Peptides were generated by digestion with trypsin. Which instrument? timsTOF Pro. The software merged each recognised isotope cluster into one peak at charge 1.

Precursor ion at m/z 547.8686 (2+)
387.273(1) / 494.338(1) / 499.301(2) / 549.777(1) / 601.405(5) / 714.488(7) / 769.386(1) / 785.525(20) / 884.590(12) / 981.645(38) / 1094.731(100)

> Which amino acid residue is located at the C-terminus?
Residue: arginine (R).

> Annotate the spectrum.
387.273 [y3 +VLR], 601.405 [y4 +K(+86.04)], 714.488 [y5 +I], 785.525 [y6 +A], 884.590 [y7 +V], 981.645 [y8 +P], 494.338 [b5], 1094.731 [precursor]

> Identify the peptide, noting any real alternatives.
1. IPVAIK(+86.04)VLR - 90%

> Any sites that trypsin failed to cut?
The peptide contains none.

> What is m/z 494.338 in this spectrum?
It is b5 at m/z 494.338: the first 5 residues (IPVAI), charge 1+.

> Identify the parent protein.
Receptor tyrosine-protein kinase erbB-2 (Erbb2, P70424), residues 749 to 757.